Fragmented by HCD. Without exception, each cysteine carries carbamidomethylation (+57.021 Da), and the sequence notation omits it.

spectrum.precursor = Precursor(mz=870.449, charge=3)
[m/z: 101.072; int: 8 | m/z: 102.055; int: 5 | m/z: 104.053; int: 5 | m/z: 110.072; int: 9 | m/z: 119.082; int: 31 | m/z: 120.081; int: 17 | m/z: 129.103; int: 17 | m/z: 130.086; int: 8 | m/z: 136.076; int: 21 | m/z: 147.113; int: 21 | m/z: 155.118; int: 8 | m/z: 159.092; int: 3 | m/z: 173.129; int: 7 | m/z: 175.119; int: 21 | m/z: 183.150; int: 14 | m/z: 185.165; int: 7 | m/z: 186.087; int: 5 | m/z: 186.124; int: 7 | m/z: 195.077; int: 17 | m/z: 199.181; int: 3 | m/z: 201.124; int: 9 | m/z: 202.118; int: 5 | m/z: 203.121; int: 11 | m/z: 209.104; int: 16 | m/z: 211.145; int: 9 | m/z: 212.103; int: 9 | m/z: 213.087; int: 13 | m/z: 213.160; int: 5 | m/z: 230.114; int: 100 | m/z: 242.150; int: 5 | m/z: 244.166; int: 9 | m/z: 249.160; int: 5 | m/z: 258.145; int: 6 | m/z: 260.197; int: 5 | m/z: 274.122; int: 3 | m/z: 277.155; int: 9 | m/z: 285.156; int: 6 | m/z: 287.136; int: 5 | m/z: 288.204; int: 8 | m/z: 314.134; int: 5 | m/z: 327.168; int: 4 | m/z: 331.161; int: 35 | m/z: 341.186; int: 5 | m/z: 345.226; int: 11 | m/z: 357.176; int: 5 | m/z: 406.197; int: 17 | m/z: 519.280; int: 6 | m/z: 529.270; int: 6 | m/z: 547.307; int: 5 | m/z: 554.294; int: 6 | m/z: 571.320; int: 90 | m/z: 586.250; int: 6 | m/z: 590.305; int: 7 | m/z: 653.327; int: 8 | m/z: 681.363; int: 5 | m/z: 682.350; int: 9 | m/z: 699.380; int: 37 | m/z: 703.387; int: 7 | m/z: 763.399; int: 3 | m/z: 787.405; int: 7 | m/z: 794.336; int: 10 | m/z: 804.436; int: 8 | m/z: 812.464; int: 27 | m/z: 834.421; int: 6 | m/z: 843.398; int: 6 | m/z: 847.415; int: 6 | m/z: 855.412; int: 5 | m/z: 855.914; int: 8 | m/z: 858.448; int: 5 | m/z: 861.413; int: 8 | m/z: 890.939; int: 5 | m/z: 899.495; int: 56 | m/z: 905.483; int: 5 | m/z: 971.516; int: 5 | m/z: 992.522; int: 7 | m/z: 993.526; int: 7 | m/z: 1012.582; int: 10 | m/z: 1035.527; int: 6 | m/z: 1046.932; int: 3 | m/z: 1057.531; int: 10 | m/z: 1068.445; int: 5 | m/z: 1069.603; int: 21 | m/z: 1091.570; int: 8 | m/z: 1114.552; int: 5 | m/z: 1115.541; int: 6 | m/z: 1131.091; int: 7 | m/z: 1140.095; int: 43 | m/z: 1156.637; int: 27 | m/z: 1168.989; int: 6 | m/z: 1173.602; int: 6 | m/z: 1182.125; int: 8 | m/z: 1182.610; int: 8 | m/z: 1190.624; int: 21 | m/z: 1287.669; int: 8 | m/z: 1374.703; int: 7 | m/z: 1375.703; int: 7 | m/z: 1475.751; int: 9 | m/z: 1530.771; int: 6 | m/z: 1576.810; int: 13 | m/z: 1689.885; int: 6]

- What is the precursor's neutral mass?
  In daltons, 2608.325, from (m/z − 1.00728) × 3.

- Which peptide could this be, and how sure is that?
  TQTPLGANHLTTSMSGLSLQPEGLR
Match confidence: very strong, 99%

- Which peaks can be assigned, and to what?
  101.07: immonium Q | 102.06: immonium E | 104.05: immonium M | 110.07: immonium H | 173.13: int(LS-CO) | 175.12: y1 | 183.15: int(PL-CO) | 186.09: int(AN) | 201.12: int(LS) | 202.12: a2 | 211.15: int(PL) | 212.10: b2-H2O | 213.09: b2-NH3 | 230.11: b2 | 242.15: int(LQ) | 258.15: int(SGL) | 277.16: y5-H2O++ | 288.20: y2 | 314.13: b3-NH3 | 327.17: int(QTP) | 331.16: b3 | 341.19: y6-H2O++ | 345.23: y3 | 554.29: y5-NH3 | 571.32: y5 | 590.31: int(PLGANH) | 653.33: b13-NH3++ | 681.36: y6-H2O | 682.35: y6-NH3 | 699.38: y6 | 812.46: y7 | 847.42: b17-NH3++ | 890.94: b18-NH3++ | 899.50: y8 | 1012.58: y9 | 1069.60: y10 | 1091.57: y21++ | 1131.09: y22-H2O++ | 1140.10: y22++ | 1156.64: y11 | 1190.62: y23++ | 1287.67: y12 | 1374.70: y13 | 1375.70: y13 13C | 1475.75: y14 | 1576.81: y15 | 1689.89: y16

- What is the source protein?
  Protein transport protein Sec24A (SEC24A, O95486), residues 325 to 349.